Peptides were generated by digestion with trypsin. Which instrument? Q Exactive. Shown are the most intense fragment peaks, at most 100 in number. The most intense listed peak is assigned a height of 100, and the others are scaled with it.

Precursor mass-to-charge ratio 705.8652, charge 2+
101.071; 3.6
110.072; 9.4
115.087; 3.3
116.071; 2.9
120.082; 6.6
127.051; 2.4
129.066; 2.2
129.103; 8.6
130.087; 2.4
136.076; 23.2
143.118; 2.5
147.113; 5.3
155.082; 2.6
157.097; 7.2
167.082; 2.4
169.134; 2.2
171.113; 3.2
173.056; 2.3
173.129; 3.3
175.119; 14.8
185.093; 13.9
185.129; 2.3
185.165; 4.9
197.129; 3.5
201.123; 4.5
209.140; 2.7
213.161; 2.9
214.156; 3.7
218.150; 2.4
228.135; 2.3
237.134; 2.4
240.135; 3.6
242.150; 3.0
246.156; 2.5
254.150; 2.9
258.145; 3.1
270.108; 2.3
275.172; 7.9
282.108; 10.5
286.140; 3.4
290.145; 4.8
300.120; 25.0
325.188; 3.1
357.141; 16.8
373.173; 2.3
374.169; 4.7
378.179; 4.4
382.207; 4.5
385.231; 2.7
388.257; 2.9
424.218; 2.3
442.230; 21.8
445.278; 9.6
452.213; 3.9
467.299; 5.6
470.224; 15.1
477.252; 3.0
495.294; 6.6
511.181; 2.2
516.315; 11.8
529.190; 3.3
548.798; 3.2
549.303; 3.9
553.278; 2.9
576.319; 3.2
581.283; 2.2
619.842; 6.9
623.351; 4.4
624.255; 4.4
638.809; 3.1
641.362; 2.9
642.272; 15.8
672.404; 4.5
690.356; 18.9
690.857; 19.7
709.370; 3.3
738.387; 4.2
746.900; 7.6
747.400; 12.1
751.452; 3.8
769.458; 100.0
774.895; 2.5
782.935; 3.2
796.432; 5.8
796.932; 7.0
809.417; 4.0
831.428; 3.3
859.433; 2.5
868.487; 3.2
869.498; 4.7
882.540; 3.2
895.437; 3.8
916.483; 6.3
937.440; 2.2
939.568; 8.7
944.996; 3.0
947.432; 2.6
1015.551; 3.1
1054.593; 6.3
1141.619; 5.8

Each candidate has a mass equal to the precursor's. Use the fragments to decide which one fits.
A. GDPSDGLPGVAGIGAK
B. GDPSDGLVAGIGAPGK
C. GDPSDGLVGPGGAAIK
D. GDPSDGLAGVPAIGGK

Final answer: A, GDPSDGLPGVAGIGAK.

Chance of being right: 99%
Assigned peaks:
y1-H2O: 129.103
y1-NH3: 130.087
y1: 147.113
b2: 173.056
y2-NH3: 201.123
y2: 218.150
GVA internal: 228.135
AGI internal: 242.150
PGV internal: 254.150
y3-NH3: 258.145
b3: 270.108
y3: 275.172
DPS-H2O internal: 282.108
DGL internal: 286.140
DPS internal: 300.120
GLPG internal: 325.188
b4: 357.141
SDGL internal: 373.173
PGVAG internal: 382.207
y9++: 385.231
y4: 388.257
y5: 445.278
PSDGL internal: 470.224
PGVAGI internal: 495.294
b6-H2O: 511.181
y6: 516.315
b6: 529.190
y14++: 619.842
b7: 642.272
y8: 672.404
y9: 769.458
y10: 882.540
y11: 939.568
y12: 1054.593
y13: 1141.619